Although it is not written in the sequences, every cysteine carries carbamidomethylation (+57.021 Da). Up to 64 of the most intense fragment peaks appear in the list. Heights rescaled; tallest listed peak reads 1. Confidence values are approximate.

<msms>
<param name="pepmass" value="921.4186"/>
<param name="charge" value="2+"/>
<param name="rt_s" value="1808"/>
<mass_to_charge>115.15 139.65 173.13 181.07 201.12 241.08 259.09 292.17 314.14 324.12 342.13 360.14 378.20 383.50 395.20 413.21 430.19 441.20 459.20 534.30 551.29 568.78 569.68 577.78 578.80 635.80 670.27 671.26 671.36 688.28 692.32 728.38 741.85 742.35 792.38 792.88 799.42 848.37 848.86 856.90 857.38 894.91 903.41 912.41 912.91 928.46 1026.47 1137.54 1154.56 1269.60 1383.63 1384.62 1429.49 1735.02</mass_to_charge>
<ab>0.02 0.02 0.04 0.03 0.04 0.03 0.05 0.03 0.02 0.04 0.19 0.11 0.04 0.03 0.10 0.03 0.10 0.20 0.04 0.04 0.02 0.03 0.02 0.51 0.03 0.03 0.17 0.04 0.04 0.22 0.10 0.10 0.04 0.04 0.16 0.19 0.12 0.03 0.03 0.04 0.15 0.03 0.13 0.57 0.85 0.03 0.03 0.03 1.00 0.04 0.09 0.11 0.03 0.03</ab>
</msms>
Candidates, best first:
- EETVNDPEEAGHRSGSK, 99%
Modifications: none | Theoretical neutral mass: 1840.8187 Da | Source protein: Nucleolar protein 56 (NOP56, O00567) | Order taken from the database: P7-E8, S14-S16
Peak identities:
  378.20 y4+
  534.30 y5+
  671.36 y6+
  728.38 y7+
  799.42 y8+
  928.46 y9+
  1154.56 y11+
  577.78 y11++
  1269.60 y12+
  1383.63 y13+
  692.32 y13++
  741.85 y14++
  792.38 y15++
  856.90 y16++
  259.09 b2+
  360.14 b3+
  459.20 b4+
  688.28 b6+
  848.37 b16++
  1137.54 y11-NH3+
  568.78 y11-H2O++
  241.08 b2-H2O+
  342.13 b3-H2O+
  441.20 b4-H2O+
  670.27 b6-H2O+
  671.26 b6-NH3+
  912.41 prec-H2O++
  912.91 prec-NH3++
  173.13 int(TV-CO)
  201.12 int(TV)
  430.19 int(TVND)
  742.35 y14++ isotope
  792.88 y15++ isotope

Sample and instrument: organism=Homo sapiens. Sample details: material: colorectal tissue, microdissected cells (FFPE); clinical group: adenoma. Peptides were generated by digestion with trypsin. Spectra were acquired by HCD fragmentation.